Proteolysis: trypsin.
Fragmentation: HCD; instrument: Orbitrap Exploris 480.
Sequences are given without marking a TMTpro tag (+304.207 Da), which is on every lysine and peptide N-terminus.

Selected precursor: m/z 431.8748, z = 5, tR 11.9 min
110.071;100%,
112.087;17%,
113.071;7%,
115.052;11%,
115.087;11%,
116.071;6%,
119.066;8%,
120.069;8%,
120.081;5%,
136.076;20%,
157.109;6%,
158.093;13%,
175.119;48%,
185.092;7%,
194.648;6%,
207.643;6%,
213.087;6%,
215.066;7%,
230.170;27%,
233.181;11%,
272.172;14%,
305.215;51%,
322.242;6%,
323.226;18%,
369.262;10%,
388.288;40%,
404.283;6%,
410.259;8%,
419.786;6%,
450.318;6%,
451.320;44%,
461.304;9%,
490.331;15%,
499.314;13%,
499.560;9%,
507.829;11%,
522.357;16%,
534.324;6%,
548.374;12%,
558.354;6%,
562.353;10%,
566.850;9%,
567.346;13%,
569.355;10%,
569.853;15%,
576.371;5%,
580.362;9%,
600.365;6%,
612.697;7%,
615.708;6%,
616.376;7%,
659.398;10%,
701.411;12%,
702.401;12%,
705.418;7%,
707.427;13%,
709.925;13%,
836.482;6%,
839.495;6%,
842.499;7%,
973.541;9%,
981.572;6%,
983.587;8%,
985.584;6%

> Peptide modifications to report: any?
Nope.

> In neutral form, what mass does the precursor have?
Applying (m/z − 1.00728) × 5 yields 2154.338 Da.

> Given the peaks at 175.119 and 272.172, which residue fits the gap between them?
The gap amounts to 97.053; the matching residue is proline (P) at residue mass 97.053.

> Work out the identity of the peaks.
112.087: immonium R-NH3, 157.109: y1-H2O, 158.093: y1-NH3, 175.119: y1, 272.172: y2, 305.215: tag ion, 369.262: b1 2+, 419.786: b2 2+, 461.304: b3-H2O 2+, 499.314: y6-NH3 2+, 507.829: y6 2+, 558.354: y7 2+, 562.353: b5-H2O 2+, 600.365: y8-NH3 2+, 659.398: y9 2+, 701.411: y10-NH3 2+, 709.925: y10 2+

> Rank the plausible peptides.
- KTTTTPGRKPR, probability 99%